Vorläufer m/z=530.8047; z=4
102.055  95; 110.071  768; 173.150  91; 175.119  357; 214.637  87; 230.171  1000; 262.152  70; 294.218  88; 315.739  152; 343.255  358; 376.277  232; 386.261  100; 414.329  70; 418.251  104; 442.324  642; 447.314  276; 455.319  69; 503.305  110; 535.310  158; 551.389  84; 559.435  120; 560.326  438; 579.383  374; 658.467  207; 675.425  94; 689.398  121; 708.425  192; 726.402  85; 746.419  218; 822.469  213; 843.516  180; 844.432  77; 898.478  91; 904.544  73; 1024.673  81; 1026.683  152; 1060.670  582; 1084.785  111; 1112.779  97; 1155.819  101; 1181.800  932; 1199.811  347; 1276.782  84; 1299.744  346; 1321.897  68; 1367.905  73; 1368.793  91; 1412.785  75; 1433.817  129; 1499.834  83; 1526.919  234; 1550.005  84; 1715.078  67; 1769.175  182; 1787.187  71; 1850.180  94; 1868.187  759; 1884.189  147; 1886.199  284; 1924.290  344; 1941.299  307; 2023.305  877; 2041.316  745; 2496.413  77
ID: [TMT6plex]-LVHENPK[TMT6plex]ANEQLNR, 99%
Molecular formula: C86[13C]8H156N26[15N]2O27
Cleavages seen: 7 of 13
Protein match: N-acetyltransferase ESCO1 (ESCO1, Q5FWF5)
Observed mass: 2119.190 Da
Residues whose order the peaks leave open: P6-K7, A8-N13
Matched peaks:
102.055  95 <imm. E>; 110.071  768 <imm. H>; 173.150  91 <?>; 175.119  357 <y(1)>; 214.637  87 <?>; 230.171  1000 <whole tag>; 262.152  70 <?>; 294.218  88 <?>; 315.739  152 <?>; 343.255  358 <b(1)>; 376.277  232 <?>; 386.261  100 <?>; 414.329  70 <a(2)>; 418.251  104 <?>; 442.324  642 <b(2)>; 447.314  276 <?>; 455.319  69 <?>; 503.305  110 <?>; 535.310  158 <?>; 551.389  84 <a(3)>; 559.435  120 <?>; 560.326  438 <?>; 579.383  374 <b(3)>; 658.467  207 <?>; 675.425  94 <?>; 689.398  121 <?>; 708.425  192 <b(4)>; 726.402  85 <?>; 746.419  218 <?>; 822.469  213 <b(5)>; 843.516  180 <?>; 844.432  77 <y(7)>; 898.478  91 <?>; 904.544  73 <?>; 1024.673  81 <?>; 1026.683  152 <?>; 1060.670  582 <?>; 1084.785  111 <?>; 1112.779  97 <?>; 1155.819  101 <?>; 1181.800  932 <?>; 1199.811  347 <?>; 1276.782  84 <b(7)>; 1299.744  346 <?>; 1321.897  68 <?>; 1367.905  73 <?>; 1368.793  91 <?>; 1412.785  75 <y(10)>; 1433.817  129 <?>; 1499.834  83 <?>; 1526.919  234 <?>; 1550.005  84 <?>; 1715.078  67 <?>; 1769.175  182 <?>; 1787.187  71 <?>; 1850.180  94 <?>; 1868.187  759 <?>; 1884.189  147 <?>; 1886.199  284 <?>; 1924.290  344 <?>; 1941.299  307 <?>; 2023.305  877 <?>; 2041.316  745 <?>; 2496.413  77 <?>

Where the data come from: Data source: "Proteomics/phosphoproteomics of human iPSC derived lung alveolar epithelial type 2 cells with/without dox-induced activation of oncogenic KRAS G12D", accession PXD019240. Taxonomy: Homo sapiens. Conditions of this sample: strain: iPSC line with NKX2-1 GFP and SFTPC tdTomato reporters; material: iPSC-derived alveolar epithelial type 2 cells; genotype: doxycycline-inducible KRAS G12D in AAVS1; extract: whole proteome; tmt mix: doxycycline vs vehicle. Proteins were proteolysed with trypsin. Acquired on Q Exactive HF-X. Note that fragments of known charge are reported as if singly charged.